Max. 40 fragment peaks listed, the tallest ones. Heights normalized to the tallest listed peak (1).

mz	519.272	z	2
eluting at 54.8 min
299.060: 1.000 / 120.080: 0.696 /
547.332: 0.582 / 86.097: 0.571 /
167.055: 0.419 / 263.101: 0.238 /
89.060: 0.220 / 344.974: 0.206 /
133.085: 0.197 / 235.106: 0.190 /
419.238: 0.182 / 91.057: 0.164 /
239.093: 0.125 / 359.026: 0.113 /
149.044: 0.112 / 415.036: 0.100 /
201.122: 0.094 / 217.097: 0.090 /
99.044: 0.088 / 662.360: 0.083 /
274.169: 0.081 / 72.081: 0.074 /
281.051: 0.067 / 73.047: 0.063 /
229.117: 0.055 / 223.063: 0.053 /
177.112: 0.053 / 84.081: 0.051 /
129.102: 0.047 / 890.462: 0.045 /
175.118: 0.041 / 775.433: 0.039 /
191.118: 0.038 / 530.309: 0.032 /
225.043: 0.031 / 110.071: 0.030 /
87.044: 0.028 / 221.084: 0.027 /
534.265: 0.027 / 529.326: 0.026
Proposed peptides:
  FDIDPFRK (99%)
Chemical formula: C49H72N12O13 | Calculated mass: 1036.5342 Da | Matched intensity: 44% | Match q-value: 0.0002 | Measured neutral mass: 1036.529 Da | Order not fixed by the main ion series: P5-K8
Identified fragments: {"547.332": "y4", "274.169": "y4++", "662.360": "y5", "775.433": "y6", "890.462": "y7", "263.101": "b2", "129.102": "y1-H2O", "530.309": "y4-NH3", "235.106": "a2", "201.122": "int(DI-CO)", "229.117": "int(DI)", "84.081": "immonium K-NH3", "86.097": "immonium L/I", "120.080": "immonium F"}

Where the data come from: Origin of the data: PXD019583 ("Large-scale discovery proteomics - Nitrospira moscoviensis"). Source species: Nitrospira moscoviensis. The sample: run type: fraction series; strain: M-1; genome: NZ_CP011801.1; material: cells; medium: NOB mineral salts medium with nitrite; setting: membrane bioreactor, steady state; extract: soluble protein fraction, high pH reversed-phase fractionated; fraction: high pH fraction 5. Digestion enzyme: trypsin. The mass spectrometer was Q Exactive.